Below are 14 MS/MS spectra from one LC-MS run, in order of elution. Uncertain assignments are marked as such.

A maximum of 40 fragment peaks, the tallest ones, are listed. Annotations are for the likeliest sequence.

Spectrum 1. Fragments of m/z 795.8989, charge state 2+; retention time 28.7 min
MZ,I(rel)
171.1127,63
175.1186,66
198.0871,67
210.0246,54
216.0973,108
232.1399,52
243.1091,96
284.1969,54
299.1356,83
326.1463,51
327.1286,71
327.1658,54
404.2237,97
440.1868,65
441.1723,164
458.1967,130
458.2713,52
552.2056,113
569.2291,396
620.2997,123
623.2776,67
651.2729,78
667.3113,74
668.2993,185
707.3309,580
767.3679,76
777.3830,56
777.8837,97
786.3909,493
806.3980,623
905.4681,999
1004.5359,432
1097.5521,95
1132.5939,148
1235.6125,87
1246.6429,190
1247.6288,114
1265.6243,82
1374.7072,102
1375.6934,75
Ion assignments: 175.1186 y_1, 232.1399 y_2, 404.2237 y_4, 620.2997 y_6, 707.3309 y_7, 806.3980 y_8, 905.4681 y_9, 1004.5359 y_10, 1132.5939 y_11, 1246.6429 y_12, 1374.7072 y_14, 216.0973 b_2, 458.1967 b_5, 198.0871 b_2-18, 326.1463 b_4-18, 327.1286 b_4-17, 440.1868 b_5-18, 441.1723 b_5-17, 569.2291 b_6-17, 667.3113 b_7-18, 668.2993 b_7-17, 767.3679 b_8-17, 786.3909 prec-18(2+), 243.1091 int. NQ
Hits:
  QSGANQVVVSSETAGR isolated at M+1	99%

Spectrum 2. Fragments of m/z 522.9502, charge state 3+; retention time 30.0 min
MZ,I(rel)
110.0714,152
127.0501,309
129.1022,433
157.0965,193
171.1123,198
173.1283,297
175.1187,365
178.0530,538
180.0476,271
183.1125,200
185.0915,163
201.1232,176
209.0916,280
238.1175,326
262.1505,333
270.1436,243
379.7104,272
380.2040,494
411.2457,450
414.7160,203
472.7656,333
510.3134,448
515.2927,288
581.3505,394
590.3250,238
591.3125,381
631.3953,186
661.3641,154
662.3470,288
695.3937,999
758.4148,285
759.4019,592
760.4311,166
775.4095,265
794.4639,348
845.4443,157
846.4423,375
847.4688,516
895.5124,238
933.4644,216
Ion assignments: 175.1187 y_1, 411.2457 y_3, 510.3134 y_4, 581.3505 y_5, 695.3937 y_6, 794.4639 y_7, 895.5124 y_8, 110.0714 Imm-H
Hits:
  [+57.0215]-NKDGSLTVNAVHVR	45%
  NKD[+57.0215]GSLTVNAVHVR	20%
The site of the modification is ambiguous.

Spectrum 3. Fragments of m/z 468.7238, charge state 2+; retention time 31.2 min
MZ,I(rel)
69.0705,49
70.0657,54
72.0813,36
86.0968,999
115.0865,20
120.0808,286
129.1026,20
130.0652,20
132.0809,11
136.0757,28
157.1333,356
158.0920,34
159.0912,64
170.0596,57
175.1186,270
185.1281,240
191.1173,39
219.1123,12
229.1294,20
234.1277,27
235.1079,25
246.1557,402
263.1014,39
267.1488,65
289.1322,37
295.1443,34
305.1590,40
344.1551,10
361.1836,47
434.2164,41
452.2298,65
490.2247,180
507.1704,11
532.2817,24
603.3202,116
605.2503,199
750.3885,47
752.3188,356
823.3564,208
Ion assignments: 175.1186 y_1, 246.1557 y_2, 361.1836 y_3, 490.2247 y_4, 605.2503 y_5, 752.3188 y_6, 823.3564 y_7, 185.1281 b_2, 158.0920 y_1-17, 229.1294 y_2-17, 344.1551 y_3-17, 157.1333 a_2, 191.1173 int. AF-28, 219.1123 int. AF, 235.1079 int. FD-28, 263.1014 int. FD, 507.1704 int. FDED, 86.0968 Imm-L/I, 120.0808 Imm-F
Hits:
  IAFDEDAR	99%

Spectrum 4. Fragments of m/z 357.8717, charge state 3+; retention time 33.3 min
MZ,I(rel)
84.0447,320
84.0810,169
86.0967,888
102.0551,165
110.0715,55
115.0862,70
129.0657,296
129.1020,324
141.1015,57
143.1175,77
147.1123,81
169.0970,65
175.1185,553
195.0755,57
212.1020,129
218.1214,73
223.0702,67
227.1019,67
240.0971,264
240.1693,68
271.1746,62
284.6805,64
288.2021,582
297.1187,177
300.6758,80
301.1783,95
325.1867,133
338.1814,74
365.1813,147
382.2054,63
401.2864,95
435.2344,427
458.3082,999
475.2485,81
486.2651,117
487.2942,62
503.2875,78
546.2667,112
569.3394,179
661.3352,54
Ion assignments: 175.1185 y_1, 338.1814 y_2, 435.2344 y_3, 218.1214 y_3(2+), 661.3352 y_5, 546.2667 y_4-18, 84.0447 Imm-E-18, 84.0810 Imm-K-17, 86.0967 Imm-L/I, 102.0551 Imm-E
Hits:
  LKPAPEPYR isolated at M+1	95%

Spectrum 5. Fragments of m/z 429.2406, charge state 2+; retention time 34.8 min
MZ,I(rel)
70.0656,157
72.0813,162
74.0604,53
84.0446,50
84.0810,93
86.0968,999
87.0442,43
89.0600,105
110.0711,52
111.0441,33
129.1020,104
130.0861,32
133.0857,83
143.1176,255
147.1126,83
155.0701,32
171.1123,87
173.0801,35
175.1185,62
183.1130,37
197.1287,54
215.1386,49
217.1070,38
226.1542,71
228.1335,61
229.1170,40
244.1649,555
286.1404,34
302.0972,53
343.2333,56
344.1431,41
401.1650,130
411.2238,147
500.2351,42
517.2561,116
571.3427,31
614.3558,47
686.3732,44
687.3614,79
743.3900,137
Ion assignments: 147.1126 y_1, 244.1649 y_2, 343.2333 y_3, 571.3427 y_5, 686.3732 y_6, 743.3900 y_7, 171.1123 b_2, 286.1404 b_3, 129.1020 y_1-18, 130.0861 y_1-17, 226.1542 y_2-18, 143.1176 a_2, 197.1287 int. VP, 229.1170 int. EV, 302.0972 int. GDE, 344.1431 int. DEV, 401.1650 int. GDEV, 70.0656 Imm-P, 72.0813 Imm-V, 84.0446 Imm-E-18, 84.0810 Imm-K-17, 86.0968 Imm-L/I
Hits:
  LGDEVVPK isolated at M+1	90%

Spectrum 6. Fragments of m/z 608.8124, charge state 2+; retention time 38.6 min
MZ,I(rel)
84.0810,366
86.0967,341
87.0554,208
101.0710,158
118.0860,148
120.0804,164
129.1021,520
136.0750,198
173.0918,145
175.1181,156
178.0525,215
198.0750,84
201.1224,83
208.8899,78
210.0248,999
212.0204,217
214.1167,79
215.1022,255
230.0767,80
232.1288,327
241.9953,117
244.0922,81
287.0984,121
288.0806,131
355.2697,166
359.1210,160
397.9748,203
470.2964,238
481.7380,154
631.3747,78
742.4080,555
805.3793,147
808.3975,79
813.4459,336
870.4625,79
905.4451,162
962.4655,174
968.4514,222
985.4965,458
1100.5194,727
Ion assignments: 118.0860 y_1, 232.1288 y_2, 355.2697 b_3, 470.2964 b_4, 742.4080 b_7, 813.4459 b_8, 870.4625 b_9, 985.4965 b_10, 214.1167 y_2-18, 215.1022 y_2-17, 244.0922 int. AGD, 287.0984 int. GDN, 84.0810 Imm-K-17, 86.0967 Imm-L/I, 87.0554 Imm-N, 101.0710 Imm-Q
Hits:
  KLLDSGQAGDNV	99%

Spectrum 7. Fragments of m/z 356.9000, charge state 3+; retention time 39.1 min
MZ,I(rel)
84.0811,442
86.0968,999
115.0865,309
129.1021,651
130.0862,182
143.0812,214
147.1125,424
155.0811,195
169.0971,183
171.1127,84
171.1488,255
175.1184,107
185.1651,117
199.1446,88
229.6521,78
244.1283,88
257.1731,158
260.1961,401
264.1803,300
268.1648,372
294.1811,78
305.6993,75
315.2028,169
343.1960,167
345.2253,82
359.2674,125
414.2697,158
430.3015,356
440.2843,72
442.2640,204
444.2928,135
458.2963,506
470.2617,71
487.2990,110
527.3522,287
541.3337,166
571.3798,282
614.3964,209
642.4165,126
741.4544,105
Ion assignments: 147.1125 y_1, 260.1961 y_2, 359.2674 y_3, 430.3015 y_4, 527.3522 y_5, 264.1803 y_5(2+), 741.4544 y_7, 199.1446 b_2, 442.2640 b_4, 541.3337 b_5, 129.1021 y_1-18, 130.0862 y_1-17, 171.1488 a_2, 414.2697 a_4, 169.0971 int. PA, 171.1127 int. AV, 244.1283 int. KD, 268.1648 int. VPA, 343.1960 int. VKD, 84.0811 Imm-K-17, 86.0968 Imm-L/I
Hits:
  VVKDVPAVIK isolated at M+1	99%

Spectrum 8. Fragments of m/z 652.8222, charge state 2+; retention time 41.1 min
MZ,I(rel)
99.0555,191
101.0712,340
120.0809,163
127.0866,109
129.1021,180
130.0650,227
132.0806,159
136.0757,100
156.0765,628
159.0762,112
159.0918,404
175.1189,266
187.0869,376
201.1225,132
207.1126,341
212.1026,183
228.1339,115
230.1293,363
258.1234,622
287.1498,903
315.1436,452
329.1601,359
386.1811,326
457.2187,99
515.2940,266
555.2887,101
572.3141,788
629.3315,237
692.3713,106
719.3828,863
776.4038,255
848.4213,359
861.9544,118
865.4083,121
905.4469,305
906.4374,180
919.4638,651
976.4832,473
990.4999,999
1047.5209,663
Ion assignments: 175.1189 y_1, 515.2940 y_5, 572.3141 y_6, 719.3828 y_7, 848.4213 y_8, 919.4638 y_9, 990.4999 y_10, 315.1436 b_2, 386.1811 b_3, 457.2187 b_4, 555.2887 y_6-17, 101.0712 a_1, 287.1498 a_2, 230.1293 int. WA-28, 258.1234 int. WA, 329.1601 int. WAA, 120.0809 Imm-F, 159.0918 Imm-W
Hits:
  [+57.0215]-AWAAEFGPSGVR	55%
  AWAAE[+57.0215]FGPSGVR	10%
The site of the modification is ambiguous.

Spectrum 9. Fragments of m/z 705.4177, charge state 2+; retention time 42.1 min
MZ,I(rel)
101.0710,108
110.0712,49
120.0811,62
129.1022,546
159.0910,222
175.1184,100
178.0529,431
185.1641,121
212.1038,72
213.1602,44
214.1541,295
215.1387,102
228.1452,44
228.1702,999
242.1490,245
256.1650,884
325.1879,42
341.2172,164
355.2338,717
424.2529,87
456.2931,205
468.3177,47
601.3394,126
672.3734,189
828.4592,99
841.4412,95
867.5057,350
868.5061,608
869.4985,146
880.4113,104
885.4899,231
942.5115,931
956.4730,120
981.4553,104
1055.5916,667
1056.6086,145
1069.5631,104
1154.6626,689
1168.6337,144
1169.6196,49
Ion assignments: 175.1184 y_1, 601.3394 y_6, 672.3734 y_7, 828.4592 y_9, 885.4899 y_10, 942.5115 y_11, 1055.5916 y_12, 1154.6626 y_13, 256.1650 b_2, 355.2338 b_3, 468.3177 b_4, 228.1452 y_2-18, 129.1022 a_1, 228.1702 a_2, 185.1641 int. VI-28, 213.1602 int. VI, 242.1490 int. AGL, 341.2172 int. VAGL
Hits:
  [+57.0215]-VVVIGGGVAGLNAAR	70%

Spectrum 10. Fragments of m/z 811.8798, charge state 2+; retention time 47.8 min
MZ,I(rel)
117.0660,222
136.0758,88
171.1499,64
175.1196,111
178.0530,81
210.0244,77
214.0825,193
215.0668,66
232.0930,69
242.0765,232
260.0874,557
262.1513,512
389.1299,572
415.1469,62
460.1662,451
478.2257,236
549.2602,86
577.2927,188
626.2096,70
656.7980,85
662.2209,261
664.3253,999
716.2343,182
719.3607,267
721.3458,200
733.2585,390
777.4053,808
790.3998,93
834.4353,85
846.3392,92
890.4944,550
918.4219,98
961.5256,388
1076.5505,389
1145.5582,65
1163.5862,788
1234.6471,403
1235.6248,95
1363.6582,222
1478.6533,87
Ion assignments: 175.1196 y_1, 262.1513 y_2, 478.2257 y_4, 577.2927 y_5, 664.3253 y_6, 777.4053 y_7, 890.4944 y_8, 961.5256 y_9, 1076.5505 y_10, 1163.5862 y_11, 1234.6471 y_12, 1363.6582 y_13, 260.0874 b_2, 389.1299 b_3, 460.1662 b_4, 662.2209 b_6, 733.2585 b_7, 846.3392 b_8, 1145.5582 y_11-18, 242.0765 b_2-18, 117.0660 a_1, 232.0930 a_2
Hits:
  [+57.0215]-SDEASDALLSVTDSR	70%

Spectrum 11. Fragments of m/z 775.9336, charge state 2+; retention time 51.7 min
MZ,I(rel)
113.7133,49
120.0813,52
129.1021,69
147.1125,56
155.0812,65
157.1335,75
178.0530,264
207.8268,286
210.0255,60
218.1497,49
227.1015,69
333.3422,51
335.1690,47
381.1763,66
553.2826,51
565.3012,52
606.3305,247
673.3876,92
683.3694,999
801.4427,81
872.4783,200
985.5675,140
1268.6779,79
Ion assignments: 147.1125 y_1, 218.1497 y_2, 673.3876 y_7, 801.4427 y_8, 872.4783 y_9, 985.5675 y_10, 606.3305 y_12(2+), 1268.6779 y_13, 683.3694 y_14(2+), 565.3012 b_6, 129.1021 y_1-18, 157.1335 a_2, 155.0812 int. PG, 227.1015 int. PE, 381.1763 int. PGPE
Hits:
  ALPGPELAQALEAAAK isolated at M+1	99%

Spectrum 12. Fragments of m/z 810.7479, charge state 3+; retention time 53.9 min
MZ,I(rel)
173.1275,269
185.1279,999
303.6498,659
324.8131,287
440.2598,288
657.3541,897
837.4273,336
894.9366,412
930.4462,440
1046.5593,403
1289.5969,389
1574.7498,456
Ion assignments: 837.4273 y_7, 1289.5969 y_11, 1574.7498 y_14, 894.9366 y_16(2+), 930.4462 y_17(2+), 185.1279 b_2
Hits:
  LAAGSGLADVTALEEGHLSDFLDK isolated at M+1	90%

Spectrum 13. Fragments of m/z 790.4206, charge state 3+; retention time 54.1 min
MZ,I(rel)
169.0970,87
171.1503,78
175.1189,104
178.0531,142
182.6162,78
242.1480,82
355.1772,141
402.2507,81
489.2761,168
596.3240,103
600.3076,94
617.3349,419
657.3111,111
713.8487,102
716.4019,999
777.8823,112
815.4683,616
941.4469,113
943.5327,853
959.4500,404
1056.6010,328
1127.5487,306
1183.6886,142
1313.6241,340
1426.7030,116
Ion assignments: 175.1189 y_1, 402.2507 y_3, 489.2761 y_4, 617.3349 y_5, 716.4019 y_6, 815.4683 y_7, 943.5327 y_8, 1056.6010 y_9, 959.4500 b_8, 1127.5487 b_10, 1313.6241 b_11, 657.3111 b_11(2+), 1426.7030 b_12, 713.8487 b_12(2+), 777.8823 b_13(2+), 600.3076 y_5-17, 941.4469 b_8-18, 169.0970 int. PA, 242.1480 int. LQ, 355.1772 int. PAW
Hits:
  ESFGD[+57.0215]RPIPAWLQVVQSNLR	35%
  E[+57.0215]SFGDRPIPAWLQVVQSNLR	25%
The site of the modification is ambiguous.

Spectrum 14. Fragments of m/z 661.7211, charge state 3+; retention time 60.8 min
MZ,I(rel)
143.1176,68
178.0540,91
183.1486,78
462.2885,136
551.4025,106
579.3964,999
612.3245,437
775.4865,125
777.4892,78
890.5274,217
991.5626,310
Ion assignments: 462.2885 y_4, 775.4865 y_7, 890.5274 y_8, 991.5626 y_9, 579.3964 b_5, 777.4892 b_7, 551.4025 a_5
Hits:
  LRVPIPTGSATDLTVTLTK	90%

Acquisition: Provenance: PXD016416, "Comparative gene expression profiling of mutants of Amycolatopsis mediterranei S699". Organism(s): Amycolatopsis mediterranei S699. Cells lysed in SDS/DTT buffer with heat-freeze cycles and bead beating, acetone/TCA precipitation, trypsin digestion (in-solution or in-gel), nanoLC C18 reversed-phase with data-dependent MS/MS on an Orbitrap. Recorded for this sample: material: cells. Proteins were digested with trypsin. For these measurements the instrument was Q Exactive.